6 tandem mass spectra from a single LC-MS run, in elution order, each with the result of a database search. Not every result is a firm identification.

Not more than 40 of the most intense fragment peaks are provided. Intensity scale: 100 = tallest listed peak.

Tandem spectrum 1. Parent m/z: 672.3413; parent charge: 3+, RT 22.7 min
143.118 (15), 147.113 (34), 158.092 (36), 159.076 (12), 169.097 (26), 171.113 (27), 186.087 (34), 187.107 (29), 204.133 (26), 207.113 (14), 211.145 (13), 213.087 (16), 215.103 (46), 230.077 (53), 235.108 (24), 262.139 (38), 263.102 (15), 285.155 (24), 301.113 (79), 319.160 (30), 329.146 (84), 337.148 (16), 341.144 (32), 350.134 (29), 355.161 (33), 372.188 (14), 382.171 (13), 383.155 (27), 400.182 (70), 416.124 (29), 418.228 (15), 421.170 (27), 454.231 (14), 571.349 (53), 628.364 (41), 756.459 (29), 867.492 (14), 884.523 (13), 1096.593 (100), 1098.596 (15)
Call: VDNAVASFDPDQKPIVDK[Carbamidomethyl]
Match confidence: toss-up, 50%
Other candidates: VDNAVASFDPDQKPIVD[Carbamidomethyl]K (long shot, 20%)
Too few site-determining ions to place the modification firmly.
Peaks accounted for, taking the likeliest candidate: 1096.593 y9, 329.146 b3, 301.113 int. DNA, 400.182 b4, 230.077 int. DN, 215.103 b2, 628.364 y5, 158.092 int. NA-CO, 186.087 int. NA, 341.144 int. PDQ, 319.160 y2, 350.134 int. SFD, 756.459 y6, 187.107 a2, 171.113 int. AV, 383.155 b4-NH3, 421.170 int. ASFD, 204.133 y1, 235.108 int. SF, 285.155 int. NAV, 213.087 int. DP, 143.118 int. AV-CO, 263.102 int. FD, 418.228 y3, 207.113 int. SF-CO, 867.492 y7-NH3, 372.188 a4, 884.523 y7, 382.171 b4-H2O, 211.145 int. PI, 159.076 int. AS

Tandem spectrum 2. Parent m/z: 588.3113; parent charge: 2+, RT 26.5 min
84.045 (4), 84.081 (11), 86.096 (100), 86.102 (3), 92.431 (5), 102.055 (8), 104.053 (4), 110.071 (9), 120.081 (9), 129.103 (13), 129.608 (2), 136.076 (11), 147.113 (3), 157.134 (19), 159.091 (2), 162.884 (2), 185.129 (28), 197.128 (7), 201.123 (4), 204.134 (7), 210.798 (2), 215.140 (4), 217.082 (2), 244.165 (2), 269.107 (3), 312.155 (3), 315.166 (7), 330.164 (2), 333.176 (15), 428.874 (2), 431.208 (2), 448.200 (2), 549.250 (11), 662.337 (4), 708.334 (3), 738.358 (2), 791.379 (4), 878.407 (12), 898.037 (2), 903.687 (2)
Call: LALSEITDE[Carbamidomethyl]K
Match confidence: likely, 75%
Peaks accounted for: 86.096 L/I immonium, 185.129 b2, 157.134 a2, 333.176 y2, 129.103 y1-H2O, 878.407 y7, 84.081 K-NH3 immonium, 549.250 y4, 102.055 E immonium, 315.166 y2-H2O, 197.128 int. IT-H2O, 84.045 E-H2O immonium, 791.379 y6, 201.123 int. LS, 215.140 int. IT, 662.337 y5, 147.113 y1, 312.155 int. LSE-H2O, 448.200 y3, 330.164 int. LSE, 217.082 int. SE

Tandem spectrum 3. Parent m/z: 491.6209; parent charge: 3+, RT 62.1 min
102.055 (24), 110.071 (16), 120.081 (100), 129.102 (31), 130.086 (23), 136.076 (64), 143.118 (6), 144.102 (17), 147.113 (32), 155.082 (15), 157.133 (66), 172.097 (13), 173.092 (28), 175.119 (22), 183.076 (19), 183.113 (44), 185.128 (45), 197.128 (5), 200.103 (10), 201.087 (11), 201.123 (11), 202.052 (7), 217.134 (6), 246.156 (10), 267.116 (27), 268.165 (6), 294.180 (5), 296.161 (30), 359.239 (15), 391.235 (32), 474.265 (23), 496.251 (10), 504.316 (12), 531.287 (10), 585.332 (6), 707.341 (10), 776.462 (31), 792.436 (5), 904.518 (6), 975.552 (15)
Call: EALALAQSK[Carbamidomethyl]LPFK
Match confidence: likely, 75%
Peaks accounted for: 120.081 F immonium, 157.133 int. AL-CO, 185.128 int. AL, 147.113 y1, 391.235 y3, 129.102 y1-H2O, 776.462 y6, 296.161 b3-H2O, 173.092 a2, 102.055 a1, 130.086 y1-NH3, 183.076 b2-H2O, 975.552 y8, 504.316 y4, 201.087 b2, 200.103 int. AQ, 904.518 y7, 294.180 y2

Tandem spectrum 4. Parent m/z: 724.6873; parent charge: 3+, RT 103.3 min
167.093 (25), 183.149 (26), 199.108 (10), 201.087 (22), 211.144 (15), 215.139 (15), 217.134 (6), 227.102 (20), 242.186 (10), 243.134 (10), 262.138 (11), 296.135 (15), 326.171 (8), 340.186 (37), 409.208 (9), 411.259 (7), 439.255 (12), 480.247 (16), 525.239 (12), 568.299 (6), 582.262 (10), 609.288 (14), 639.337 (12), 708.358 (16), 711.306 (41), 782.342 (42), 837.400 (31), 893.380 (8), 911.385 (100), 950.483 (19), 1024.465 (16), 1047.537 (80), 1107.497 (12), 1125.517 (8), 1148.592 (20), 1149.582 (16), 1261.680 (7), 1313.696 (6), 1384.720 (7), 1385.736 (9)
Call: [Carbamidomethyl]-HTTQGEAEITPLEVEAFDK
Match confidence: toss-up, 40%
Other candidates: H[Carbamidomethyl]TTQGEAEITPLEVEAFDK (long shot, 35%)
Too few site-determining ions to place the modification firmly.
Peaks accounted for, taking the likeliest candidate: 911.385 b8, 1047.537 y9, 782.342 b7, 711.306 b6, 340.186 int. PLE, 837.400 y7, 183.149 int. PL-CO, 167.093 a1, 201.087 int. EA, 1148.592 y10, 950.483 y8, 480.247 y4, 1024.465 b9, 708.358 y6, 215.139 int. IT, 296.135 b2, 211.144 int. PL, 609.288 y5, 525.239 b4, 639.337 int. PLEVEA, 439.255 int. PLEV, 1107.497 b10-H2O, 262.138 y2, 199.108 int. TP, 582.262 b5, 243.134 int. EI, 409.208 y3, 1125.517 b10, 893.380 b8-H2O, 568.299 int. PLEVE

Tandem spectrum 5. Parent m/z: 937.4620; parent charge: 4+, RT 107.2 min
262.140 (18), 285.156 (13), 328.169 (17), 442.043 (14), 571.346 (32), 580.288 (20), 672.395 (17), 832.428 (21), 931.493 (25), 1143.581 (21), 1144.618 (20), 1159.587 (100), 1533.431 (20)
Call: N[Deamidated]ALNPAHSQAPIM[Oxidation]VEASMPSVQTPVPMVC[Carbamidomethyl]TPIVDK
Match confidence: long shot, 35%
Other candidates: NALN[Deamidated]PAHSQAPIM[Oxidation]VEASMPSVQTPVPMVC[Carbamidomethyl]TPIVDK (long shot, 15%)
Peaks accounted for, taking the likeliest candidate: 1159.587 y10, 571.346 y5, 931.493 y8, 832.428 y7, 262.140 y2, 672.395 y6, 328.169 int. VPM

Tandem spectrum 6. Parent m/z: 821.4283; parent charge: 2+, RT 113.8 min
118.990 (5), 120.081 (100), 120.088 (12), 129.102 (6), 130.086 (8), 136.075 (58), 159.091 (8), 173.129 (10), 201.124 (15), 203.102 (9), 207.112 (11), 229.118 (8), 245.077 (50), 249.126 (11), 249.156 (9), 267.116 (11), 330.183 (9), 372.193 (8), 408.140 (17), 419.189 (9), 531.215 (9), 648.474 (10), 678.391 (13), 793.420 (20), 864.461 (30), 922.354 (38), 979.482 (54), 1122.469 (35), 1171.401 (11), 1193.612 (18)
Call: LSFTTIDAN[Deamidated]DFLRK
Match confidence: very likely, 90%
PTMs: deamidation on N9 | Elemental formula: C74H116N18O24
Peaks accounted for: 120.081 F immonium, 979.482 y8, 864.461 y7, 793.420 y6, 1193.612 y10, 201.124 b2, 678.391 y5, 173.129 a2, 203.102 int. TT, 330.183 b3-H2O, 130.086 y1-NH3, 229.118 int. ID, 129.102 y1-H2O

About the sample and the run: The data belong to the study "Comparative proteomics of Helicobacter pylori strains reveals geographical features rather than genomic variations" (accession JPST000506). Conditions of this sample: organism: Helicobacter pylori. Cleaved with trypsin.